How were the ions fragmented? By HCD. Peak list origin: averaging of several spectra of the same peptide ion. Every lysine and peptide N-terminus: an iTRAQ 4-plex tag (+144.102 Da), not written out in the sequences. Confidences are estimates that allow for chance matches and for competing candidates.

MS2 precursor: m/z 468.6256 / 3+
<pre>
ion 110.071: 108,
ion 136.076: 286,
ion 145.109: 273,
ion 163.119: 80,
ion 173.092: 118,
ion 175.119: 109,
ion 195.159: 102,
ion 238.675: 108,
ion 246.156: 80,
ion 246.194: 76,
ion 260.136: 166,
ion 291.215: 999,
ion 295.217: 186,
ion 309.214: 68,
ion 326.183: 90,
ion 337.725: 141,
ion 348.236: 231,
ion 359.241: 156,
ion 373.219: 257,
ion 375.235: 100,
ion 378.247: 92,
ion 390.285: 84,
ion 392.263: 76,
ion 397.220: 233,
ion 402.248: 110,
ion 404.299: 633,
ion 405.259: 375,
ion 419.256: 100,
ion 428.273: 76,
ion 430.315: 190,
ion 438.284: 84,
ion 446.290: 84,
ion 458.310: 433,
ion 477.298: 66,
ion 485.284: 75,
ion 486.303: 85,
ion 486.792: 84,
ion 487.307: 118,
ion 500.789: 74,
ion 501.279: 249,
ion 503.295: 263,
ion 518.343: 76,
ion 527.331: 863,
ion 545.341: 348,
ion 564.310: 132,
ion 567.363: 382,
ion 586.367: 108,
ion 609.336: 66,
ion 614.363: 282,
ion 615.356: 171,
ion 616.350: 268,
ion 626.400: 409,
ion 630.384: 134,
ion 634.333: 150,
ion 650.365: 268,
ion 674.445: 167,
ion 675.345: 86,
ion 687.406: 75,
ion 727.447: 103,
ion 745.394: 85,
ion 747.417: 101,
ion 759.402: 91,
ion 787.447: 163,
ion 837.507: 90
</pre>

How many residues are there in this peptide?
A total of 8 residues.

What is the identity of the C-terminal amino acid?
Lysine, written K.

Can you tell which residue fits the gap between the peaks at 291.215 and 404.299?
Gap 113.084: leucine or isoleucine (L/I), residue mass 113.084.

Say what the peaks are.
136.08 -> Y immonium, 145.11 -> cleaved tag, 291.22 -> y1, 309.21 -> b3++, 337.73 -> b4++, 404.30 -> y2, 419.26 -> b5++, 485.28 -> y7-H2O++, 487.31 -> b2-NH3, 500.79 -> b6++, 567.36 -> y3, 674.45 -> b4, 787.45 -> y5, 837.51 -> b5

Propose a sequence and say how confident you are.
* KSLGYYLK, probability 0.99

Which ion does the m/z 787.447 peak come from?
m/z 787.447, ion y5, the last 5 residues (GYYLK), charge 1+.

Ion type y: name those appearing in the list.
y1, y2, y3 and y5.